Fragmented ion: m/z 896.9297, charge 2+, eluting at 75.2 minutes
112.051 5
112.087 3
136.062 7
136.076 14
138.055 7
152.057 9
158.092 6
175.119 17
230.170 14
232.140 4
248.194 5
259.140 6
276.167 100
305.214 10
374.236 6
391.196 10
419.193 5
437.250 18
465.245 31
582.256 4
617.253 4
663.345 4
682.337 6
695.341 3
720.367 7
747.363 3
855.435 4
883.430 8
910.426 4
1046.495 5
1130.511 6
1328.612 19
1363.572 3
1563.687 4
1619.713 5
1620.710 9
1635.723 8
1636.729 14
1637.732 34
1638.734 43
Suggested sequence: [TMTpro]-C[Carbamidomethyl]PTGYYLNEDTR, probability 99%
PTMs: a TMTpro tag on the N-terminus and carbamidomethylation on C1; Bond coverage: 8 of 11; Protein: Fibrillin-1 (FBN1, P35555); Species: Homo sapiens; Stretches of unproven order: P2-T3, L7-E9
Explained peaks: 175.119 is y1, 276.167 is y2, 391.196 is y3, 747.363 is y6, 910.426 is y7, 1130.511 is y9, 1328.612 is y11, 465.245 is b1, 663.345 is b3, 720.367 is b4, 883.430 is b5, 1046.495 is b6, 158.092 is y1-17, 259.140 is y2-17, 617.253 is y5-17, 437.250 is a1, 855.435 is a5, 419.193 is internal PTGY, 582.256 is internal PTGYY, 695.341 is internal PTGYYL, 112.087 is imm R-17, 136.076 is imm Y, 305.214 is cleaved tag

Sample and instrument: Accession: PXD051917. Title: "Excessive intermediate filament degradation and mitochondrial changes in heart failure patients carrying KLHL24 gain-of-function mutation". Species of origin: Homo sapiens. Protease used: trypsin. Acquisition details: instrument Orbitrap Exploris 480, fragmentation HCD.